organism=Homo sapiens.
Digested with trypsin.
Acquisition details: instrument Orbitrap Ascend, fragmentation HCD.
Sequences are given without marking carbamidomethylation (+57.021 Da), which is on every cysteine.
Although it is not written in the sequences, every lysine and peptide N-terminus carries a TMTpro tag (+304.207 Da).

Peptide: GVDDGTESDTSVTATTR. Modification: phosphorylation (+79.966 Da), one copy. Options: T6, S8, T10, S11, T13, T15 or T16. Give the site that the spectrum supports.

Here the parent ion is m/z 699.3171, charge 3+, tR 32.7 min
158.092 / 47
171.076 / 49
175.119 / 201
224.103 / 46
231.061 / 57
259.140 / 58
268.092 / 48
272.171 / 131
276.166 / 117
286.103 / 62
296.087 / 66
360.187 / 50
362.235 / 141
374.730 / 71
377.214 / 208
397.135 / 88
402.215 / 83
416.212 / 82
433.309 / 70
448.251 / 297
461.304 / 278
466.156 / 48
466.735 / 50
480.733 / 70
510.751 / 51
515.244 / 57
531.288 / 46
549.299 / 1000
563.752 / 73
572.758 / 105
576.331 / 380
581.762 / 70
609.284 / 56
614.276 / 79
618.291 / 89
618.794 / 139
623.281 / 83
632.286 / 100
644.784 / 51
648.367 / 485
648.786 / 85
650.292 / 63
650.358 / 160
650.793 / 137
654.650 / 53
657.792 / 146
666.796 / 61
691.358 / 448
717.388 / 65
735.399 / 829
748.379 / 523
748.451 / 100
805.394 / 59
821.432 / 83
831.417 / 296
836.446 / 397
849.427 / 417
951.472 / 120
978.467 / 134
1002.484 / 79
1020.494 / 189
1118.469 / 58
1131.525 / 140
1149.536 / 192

S8 fits b_6 at 849.427, b_7 at 978.467 and y_10 at 1118.469; the alternative, T6, fails to. On the basis of y_8 at 836.446 and y_9 at 951.472, the site that fits is S8, not T10. There is a fit between y_7 at 735.399, y_8 at 836.446 and y_9 at 951.472 and S8, and none between y_7 at 735.399, y_8 at 836.446 and y_9 at 951.472 and S11. Assigned site S8: GVDDGTES(ph)DTSVTATTR.

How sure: 0.99
Assignments:
  175.119 y_1
  276.166 y_2
  377.214 y_3
  448.251 y_4
  549.299 y_5
  648.367 y_6
  735.399 y_7
  836.446 y_8
  951.472 y_9
  1118.469 y_10
  362.235 b_1
  461.304 b_2
  576.331 b_3
  691.358 b_4
  748.379 b_5
  849.427 b_6
  978.467 b_7
  158.092 y_1-NH3
  259.140 y_2-NH3
  360.187 y_3-NH3
  531.288 y_5-H2O
  717.388 y_7-H2O
  1020.494 y_10-H3PO4
  510.751 y_10-H3PO4++
  1149.536 y_11-H3PO4
  831.417 b_6-H2O
  433.309 a_2
  821.432 a_6
  231.061 internal DD